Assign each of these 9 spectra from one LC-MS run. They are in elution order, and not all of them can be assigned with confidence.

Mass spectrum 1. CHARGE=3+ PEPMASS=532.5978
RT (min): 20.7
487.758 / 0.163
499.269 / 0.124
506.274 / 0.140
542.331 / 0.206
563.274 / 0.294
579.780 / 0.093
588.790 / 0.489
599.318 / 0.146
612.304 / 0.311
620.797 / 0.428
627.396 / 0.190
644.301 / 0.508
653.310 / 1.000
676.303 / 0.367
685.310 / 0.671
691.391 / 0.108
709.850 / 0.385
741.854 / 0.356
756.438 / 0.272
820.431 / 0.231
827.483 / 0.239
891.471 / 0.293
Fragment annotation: 506.27 -> y4; 691.39 -> y5; 820.43 -> y6; 891.47 -> y7; 563.27 -> y9++; 620.80 -> y10++; 685.31 -> y11++; 741.85 -> y12++; 588.79 -> y10-CH4SO++; 653.31 -> y11-CH4SO++; 676.30 -> y11-H2O++; 709.85 -> y12-CH4SO++
Suggested sequence: LLEDSM[Oxidation]AEK[Carbamidomethyl]MLSR
ID confidence: likely, 70%
Alternative assignments: none of these, unlikely, 30%
Precursor neutral mass: 1594.772 Da

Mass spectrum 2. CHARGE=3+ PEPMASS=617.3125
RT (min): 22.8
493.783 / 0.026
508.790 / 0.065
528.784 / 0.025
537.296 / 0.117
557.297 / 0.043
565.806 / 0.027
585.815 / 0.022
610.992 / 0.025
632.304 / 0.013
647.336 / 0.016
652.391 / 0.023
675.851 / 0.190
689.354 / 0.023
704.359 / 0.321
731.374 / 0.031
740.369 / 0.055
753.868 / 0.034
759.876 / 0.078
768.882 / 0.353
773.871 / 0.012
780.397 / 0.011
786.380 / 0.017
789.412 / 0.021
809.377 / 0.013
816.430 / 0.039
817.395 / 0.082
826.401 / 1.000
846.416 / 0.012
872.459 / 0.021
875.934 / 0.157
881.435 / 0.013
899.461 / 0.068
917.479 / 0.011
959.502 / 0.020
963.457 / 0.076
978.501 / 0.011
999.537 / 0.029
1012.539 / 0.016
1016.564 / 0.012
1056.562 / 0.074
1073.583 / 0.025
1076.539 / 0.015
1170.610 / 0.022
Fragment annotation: -
Suggested sequence: not identified
Precursor neutral mass: 1848.916 Da

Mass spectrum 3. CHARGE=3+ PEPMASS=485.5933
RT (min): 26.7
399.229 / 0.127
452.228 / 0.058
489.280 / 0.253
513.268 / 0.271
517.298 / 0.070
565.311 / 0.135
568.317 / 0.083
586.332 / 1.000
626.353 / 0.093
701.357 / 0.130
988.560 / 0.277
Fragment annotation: 489.28 -> y4; 586.33 -> y5; 701.36 -> y6; 399.23 -> b3; 513.27 -> b4; 626.35 -> b5; 568.32 -> y5-H2O
Suggested sequence: [Carbamidomethyl]-VLENLGADPSNIR
ID confidence: likely, 70%
Alternative assignments: none of these, unlikely, 30%
Precursor neutral mass: 1453.758 Da

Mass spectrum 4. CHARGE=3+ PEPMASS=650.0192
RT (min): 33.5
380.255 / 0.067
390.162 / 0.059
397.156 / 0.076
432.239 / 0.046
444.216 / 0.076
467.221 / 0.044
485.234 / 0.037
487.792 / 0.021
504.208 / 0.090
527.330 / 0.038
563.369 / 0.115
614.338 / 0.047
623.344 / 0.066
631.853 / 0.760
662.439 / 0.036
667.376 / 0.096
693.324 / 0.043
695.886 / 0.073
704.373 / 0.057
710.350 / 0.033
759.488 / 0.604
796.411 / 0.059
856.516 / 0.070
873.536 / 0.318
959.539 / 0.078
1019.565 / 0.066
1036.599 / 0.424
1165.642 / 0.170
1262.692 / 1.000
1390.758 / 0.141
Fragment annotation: 563.37 -> y4; 662.44 -> y5; 759.49 -> y6; 380.26 -> y6++; 873.54 -> y7; 1036.60 -> y8; 1165.64 -> y9; 1262.69 -> y10; 631.85 -> y10++; 667.38 -> y11++; 1390.76 -> y12; 695.89 -> y12++; 444.22 -> b4; 856.52 -> y7-NH3; 1019.57 -> y8-NH3; 623.34 -> y10-NH3++
Suggested sequence: SLQDLGAPEYNPVFLKR as its M+1 isotope
ID confidence: confident, 99%
Modifications: none
Precursor neutral mass: 1947.036 Da (M+1 peak)

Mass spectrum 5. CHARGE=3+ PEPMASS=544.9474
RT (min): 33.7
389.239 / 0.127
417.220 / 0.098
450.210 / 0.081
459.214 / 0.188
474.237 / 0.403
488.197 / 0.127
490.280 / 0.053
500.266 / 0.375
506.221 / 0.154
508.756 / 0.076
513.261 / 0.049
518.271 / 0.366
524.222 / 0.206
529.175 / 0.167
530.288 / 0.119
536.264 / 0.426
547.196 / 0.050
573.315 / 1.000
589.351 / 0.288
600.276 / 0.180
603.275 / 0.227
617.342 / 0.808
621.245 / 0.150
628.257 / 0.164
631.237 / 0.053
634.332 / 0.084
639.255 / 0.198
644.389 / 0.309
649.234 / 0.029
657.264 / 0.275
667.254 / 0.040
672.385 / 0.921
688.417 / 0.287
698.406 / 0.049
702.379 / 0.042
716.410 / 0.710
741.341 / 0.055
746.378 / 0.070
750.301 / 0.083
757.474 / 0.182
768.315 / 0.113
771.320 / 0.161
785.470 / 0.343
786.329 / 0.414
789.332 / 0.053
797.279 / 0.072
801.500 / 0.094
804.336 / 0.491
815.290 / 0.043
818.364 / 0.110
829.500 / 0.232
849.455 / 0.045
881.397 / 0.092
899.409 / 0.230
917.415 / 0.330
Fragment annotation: 389.24 -> y3; 657.26 -> y5; 804.34 -> y6; 917.42 -> y7; 459.21 -> y7++; 508.76 -> y8++; 417.22 -> b3; 518.27 -> b4; 617.34 -> b5; 716.41 -> b6; 829.50 -> b7; 639.26 -> y5-H2O; 786.33 -> y6-H2O; 899.41 -> y7-H2O; 450.21 -> y7-H2O++; 500.27 -> b4-H2O; 698.41 -> b6-H2O; 490.28 -> a4; 688.42 -> a6; 801.50 -> a7
Suggested sequence: RPYTVVLFDEIEK with an aluminium ion in place of three protons (+23.958 Da) (unlocalised)
ID confidence: probable, 90%
Species: Arabidopsis thaliana
Precursor neutral mass: 1631.820 Da

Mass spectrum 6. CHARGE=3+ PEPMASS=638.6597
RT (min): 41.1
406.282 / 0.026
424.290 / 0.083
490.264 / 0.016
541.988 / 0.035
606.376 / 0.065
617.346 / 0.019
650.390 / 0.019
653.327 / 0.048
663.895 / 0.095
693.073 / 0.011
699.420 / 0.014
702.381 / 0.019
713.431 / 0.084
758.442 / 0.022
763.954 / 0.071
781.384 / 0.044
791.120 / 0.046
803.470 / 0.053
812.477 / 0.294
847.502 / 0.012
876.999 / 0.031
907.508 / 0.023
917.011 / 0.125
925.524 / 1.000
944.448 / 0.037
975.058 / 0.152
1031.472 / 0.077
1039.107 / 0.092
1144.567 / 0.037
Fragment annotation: 490.26 -> y4; 653.33 -> y5; 781.38 -> y6; 944.45 -> y7; 1031.47 -> y8; 1144.57 -> y9
Suggested sequence: ESLVAAAQLSYQYISDR
ID confidence: probable, 90%
Modifications: none
Mass error: +2.2 ppm
Species: Arabidopsis thaliana
Precursor neutral mass: 1912.957 Da
Cleavage: one end was not made by the enzyme

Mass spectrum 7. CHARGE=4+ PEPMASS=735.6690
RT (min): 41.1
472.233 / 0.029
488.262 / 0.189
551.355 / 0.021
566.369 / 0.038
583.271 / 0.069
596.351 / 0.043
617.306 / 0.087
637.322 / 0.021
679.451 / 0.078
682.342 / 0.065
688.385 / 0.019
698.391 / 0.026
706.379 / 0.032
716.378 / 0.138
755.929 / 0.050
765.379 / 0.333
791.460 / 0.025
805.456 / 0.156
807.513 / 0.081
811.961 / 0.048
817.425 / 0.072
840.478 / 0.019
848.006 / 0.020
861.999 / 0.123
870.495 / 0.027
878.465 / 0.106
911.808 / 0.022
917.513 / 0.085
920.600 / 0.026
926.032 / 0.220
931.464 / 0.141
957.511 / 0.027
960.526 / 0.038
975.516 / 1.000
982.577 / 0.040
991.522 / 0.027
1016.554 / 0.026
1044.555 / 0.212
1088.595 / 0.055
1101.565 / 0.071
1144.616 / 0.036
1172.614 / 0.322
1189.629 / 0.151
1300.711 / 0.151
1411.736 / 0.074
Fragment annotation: 637.32 -> y5; 765.38 -> y7; 878.47 -> y8; 975.52 -> y9; 488.26 -> y9++; 1088.60 -> y10; 617.31 -> b5; 716.38 -> b6; 817.43 -> b7; 931.46 -> b8; 1044.56 -> b9; 1101.57 -> b10; 1172.61 -> b11; 1300.71 -> b12; 755.93 -> b14++; 805.46 -> b15++; 862.00 -> b16++; 926.03 -> b17++; 982.58 -> b18++; 957.51 -> y9-H2O; 917.51 -> b17-NH3++; 688.39 -> a6; 1016.55 -> a9; 1144.62 -> a11; 551.36 -> internal PLVLQ; 583.27 -> internal PIGAED
Suggested sequence: TRDMIVTNLGAKPLVLQIPIGAEDVFK as its M+1 isotope
ID confidence: confident, 99%
Modifications: none
Precursor neutral mass: 2938.647 Da (M+1 peak)

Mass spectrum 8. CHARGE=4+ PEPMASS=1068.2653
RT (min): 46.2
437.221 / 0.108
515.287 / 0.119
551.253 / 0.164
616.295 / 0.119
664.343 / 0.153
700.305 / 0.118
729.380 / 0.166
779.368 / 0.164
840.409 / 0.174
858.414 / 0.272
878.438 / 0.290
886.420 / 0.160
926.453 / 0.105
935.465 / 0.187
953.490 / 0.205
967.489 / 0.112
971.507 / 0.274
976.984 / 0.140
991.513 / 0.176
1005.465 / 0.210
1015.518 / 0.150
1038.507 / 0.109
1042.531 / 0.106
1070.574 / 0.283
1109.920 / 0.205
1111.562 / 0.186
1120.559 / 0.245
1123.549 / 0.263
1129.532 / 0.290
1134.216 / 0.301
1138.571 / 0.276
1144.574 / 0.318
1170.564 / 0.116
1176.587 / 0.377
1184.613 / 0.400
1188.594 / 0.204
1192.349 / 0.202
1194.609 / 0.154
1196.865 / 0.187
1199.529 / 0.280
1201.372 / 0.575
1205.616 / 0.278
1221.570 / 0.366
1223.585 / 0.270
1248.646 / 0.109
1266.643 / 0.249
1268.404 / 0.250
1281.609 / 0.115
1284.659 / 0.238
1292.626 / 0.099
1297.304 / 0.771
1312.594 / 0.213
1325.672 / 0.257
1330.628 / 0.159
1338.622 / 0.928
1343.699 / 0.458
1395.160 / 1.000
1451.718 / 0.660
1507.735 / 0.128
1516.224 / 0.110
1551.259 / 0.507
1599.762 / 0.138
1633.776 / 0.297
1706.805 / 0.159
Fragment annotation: 1038.51 -> y17++; 1123.55 -> y19++; 1223.59 -> y21++; 1338.62 -> y23++; 1395.16 -> y24++; 1451.72 -> y25++; 1551.26 -> y27++; 1005.47 -> b10; 1221.57 -> b12-H2O; 1516.22 -> b28-NH3++
Suggested sequence: VTGNTGDVNFYAQLIDDAEGLEKIENLQSHDNSEIYEK as its M+1 isotope
ID confidence: possible, 60%
Alternative assignments: none of these, possible, 40%
Precursor neutral mass: 4269.032 Da (M+1 peak)

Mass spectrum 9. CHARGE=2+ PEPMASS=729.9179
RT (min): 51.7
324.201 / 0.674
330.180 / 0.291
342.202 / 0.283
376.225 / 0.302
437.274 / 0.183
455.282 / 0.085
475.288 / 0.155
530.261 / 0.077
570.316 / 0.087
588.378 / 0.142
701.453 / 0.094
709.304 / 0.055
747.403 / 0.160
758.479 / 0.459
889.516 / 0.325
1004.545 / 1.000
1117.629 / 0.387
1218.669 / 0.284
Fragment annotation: 376.23 -> y4; 475.29 -> y5; 588.38 -> y6; 701.45 -> y7; 758.48 -> y8; 889.52 -> y9; 1004.55 -> y10; 1117.63 -> y11; 1218.67 -> y12; 342.20 -> b3; 455.28 -> b4; 570.32 -> b5; 437.27 -> b4-H2O
Suggested sequence: [Formyl]-VITLDMGLLVAGTK
ID confidence: probable, 85%
Alternative assignments: none of these, unlikely, 15%
Modifications: formylation on the N-terminus
Mass error: +3.4 ppm
Precursor neutral mass: 1457.821 Da

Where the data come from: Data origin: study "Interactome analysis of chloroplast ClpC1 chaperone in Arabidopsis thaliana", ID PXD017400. The biological source of the sample is Arabidopsis thaliana. The sample: material: rosette leaf, StrepTactin affinity eluate. Digestion was done with trypsin. Spectra were acquired on Q Exactive.